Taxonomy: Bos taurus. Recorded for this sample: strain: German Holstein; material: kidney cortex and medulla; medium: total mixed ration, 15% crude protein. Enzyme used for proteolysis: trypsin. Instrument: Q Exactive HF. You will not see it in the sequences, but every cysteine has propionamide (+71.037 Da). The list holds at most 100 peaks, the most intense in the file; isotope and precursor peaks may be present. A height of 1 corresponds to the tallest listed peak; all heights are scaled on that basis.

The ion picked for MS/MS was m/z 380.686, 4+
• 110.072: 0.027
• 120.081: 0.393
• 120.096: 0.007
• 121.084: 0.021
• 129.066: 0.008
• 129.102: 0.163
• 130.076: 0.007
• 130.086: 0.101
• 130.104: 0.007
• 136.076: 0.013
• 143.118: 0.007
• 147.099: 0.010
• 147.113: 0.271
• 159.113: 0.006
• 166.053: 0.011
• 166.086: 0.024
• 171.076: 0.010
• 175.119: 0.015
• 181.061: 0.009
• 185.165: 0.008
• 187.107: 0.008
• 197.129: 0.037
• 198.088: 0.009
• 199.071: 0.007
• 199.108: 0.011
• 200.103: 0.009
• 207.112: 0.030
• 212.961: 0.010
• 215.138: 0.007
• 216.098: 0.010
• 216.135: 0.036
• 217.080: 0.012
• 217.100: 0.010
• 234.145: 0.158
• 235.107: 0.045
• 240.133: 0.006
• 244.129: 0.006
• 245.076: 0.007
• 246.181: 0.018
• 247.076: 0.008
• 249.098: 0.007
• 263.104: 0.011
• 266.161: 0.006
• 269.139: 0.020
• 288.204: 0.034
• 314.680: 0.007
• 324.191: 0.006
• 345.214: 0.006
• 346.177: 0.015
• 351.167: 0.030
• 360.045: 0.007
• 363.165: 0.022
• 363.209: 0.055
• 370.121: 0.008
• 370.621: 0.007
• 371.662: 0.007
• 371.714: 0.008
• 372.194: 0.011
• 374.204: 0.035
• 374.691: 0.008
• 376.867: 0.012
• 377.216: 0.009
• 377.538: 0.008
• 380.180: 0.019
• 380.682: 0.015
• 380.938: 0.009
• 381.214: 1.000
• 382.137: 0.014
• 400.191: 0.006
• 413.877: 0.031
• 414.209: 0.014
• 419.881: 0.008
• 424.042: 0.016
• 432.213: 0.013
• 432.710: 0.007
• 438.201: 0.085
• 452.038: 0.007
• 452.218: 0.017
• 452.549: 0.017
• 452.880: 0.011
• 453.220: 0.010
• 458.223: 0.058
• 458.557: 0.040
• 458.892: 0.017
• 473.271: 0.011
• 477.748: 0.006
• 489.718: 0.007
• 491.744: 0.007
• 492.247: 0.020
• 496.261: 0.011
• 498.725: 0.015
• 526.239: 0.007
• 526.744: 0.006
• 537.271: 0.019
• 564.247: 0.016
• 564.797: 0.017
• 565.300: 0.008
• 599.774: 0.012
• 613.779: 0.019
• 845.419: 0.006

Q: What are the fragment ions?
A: 147.113 y1+ +K, 246.181 y2+ +V, 377.216 y3+ +M, 492.247 y4+ +D, 432.213 y7++ +NEK, 496.261 y8++ +K, 564.797 y9++ +H, 376.867 y9+++, 419.881 y10+++ +E, 458.223 y11+++ +D, 263.104 b2+ +FD, 129.102 y1-H2O+, 130.086 y1-NH3+, 845.419 y7-H2O+, 235.107 a2+, 216.135 internal-KD-CO, 217.080 internal-DE-CO, 244.129 internal-KD, 245.076 internal-DE, 247.076 internal-DM, 266.161 internal-HK, 382.137 internal-DEH, 110.072 imm H, 120.081 imm F, 121.084 imm F isotope, 432.710 y7++ isotope, 458.557 y11+++ isotope, 458.892 y11+++ 2nd isotope, 565.300 y9++ isotope

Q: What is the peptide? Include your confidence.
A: FDEHKNEKDMVK
Confidence: 0.99

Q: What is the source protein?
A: NADH dehydrogenase [ubiquinone] 1 beta subcomplex subunit 9 (NDUFB9, Q02369), residues 48 to 59.

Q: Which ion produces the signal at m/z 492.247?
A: What appears at m/z 492.247 is y4+, namely the last 4 residues (DMVK), charge 1+.